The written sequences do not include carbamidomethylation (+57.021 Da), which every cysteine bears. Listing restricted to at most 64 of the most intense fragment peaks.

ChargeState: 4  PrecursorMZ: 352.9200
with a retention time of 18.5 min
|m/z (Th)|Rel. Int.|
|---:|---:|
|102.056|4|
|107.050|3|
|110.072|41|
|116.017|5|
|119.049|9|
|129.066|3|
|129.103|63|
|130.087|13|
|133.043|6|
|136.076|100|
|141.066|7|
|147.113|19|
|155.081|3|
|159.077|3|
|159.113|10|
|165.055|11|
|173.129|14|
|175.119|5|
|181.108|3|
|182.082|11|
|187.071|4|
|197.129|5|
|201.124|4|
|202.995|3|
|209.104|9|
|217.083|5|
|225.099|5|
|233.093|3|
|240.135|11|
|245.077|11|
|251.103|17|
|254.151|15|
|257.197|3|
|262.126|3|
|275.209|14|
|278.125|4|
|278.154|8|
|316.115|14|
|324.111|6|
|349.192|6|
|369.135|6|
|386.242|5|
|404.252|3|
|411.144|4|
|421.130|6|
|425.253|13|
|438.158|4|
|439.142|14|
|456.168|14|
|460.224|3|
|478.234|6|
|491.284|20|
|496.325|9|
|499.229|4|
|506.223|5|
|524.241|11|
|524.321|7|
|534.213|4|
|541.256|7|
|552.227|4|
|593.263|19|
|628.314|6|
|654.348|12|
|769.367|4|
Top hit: CAHSIADYSEKK, probability 0.99
Modifications: only the fixed ones | Formula: C59H93N17O21S | Monoisotopic mass: 1407.6453 Da | Matched intensity: 49% | Bonds covered: 7 of 11 | From protein: Malate dehydrogenase (Oxaloacetate-decarboxylating) (HMPREF9195_00503, A0AA87NTG2) | Stretches of unproven order: C1-H3, I5-D7
Assignments:
102.06 imm(E)
110.07 imm(H)
129.10 y1-H2O
130.09 y1-NH3
133.04 a1
136.08 imm(Y)
147.11 y1
257.20 y2-H2O
275.21 y2
369.14 b3
386.24 y3-H2O
404.25 y3
438.16 b4-H2O
456.17 b4
491.28 y4
654.35 y5

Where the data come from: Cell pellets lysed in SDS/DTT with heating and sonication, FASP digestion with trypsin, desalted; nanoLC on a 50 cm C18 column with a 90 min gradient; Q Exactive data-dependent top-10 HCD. Recorded for this sample: material: cell pellet. The protein sample was treated with trypsin for digestion. The experiment used Q Exactive as its mass spectrometer.